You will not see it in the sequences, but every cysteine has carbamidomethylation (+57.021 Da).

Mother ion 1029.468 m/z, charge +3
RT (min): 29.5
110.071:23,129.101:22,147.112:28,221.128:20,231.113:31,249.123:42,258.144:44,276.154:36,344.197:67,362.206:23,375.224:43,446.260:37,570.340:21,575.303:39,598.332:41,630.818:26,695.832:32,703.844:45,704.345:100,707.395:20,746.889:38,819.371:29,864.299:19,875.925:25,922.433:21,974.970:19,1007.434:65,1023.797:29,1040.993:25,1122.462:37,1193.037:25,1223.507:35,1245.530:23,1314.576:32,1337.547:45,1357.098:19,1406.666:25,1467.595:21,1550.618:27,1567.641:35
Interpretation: FTIVHHNNGKEEITENTDGMDEEAVEK - 99%
Modifications: none
Order not fixed by the main ion series: F1-T2, V4-H5, H6-E12, T14-E15, G19-M20
Peaks accounted for: imm(H) at 110.071, y1-H2O at 129.101, y1 at 147.112, a2 at 221.128, b2-H2O at 231.113, b2 at 249.123, y2-H2O at 258.144, y2 at 276.154, b3-H2O at 344.197, b3 at 362.206, y3 at 375.224, y4 at 446.260, a5 at 570.340, y5 at 575.303, b5 at 598.332, b12++ at 703.844, y6 at 704.345, y7 at 819.371, y9 at 1007.434, p-NH3+++ at 1023.797, y10 at 1122.462, y11 at 1223.507, y12 at 1337.547, b12 at 1406.666, y14-NH3 at 1550.618, y14 at 1567.641

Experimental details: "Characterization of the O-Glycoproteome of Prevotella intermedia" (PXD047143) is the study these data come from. Origin (species): Prevotella intermedia ATCC 25611 = DSM 20706. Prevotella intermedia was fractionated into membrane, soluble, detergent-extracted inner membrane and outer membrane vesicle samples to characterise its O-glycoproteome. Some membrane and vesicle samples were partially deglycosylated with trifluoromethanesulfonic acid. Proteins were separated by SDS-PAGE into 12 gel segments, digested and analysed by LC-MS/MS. Cleavage enzyme: trypsin. Acquired on Orbitrap Fusion Lumos.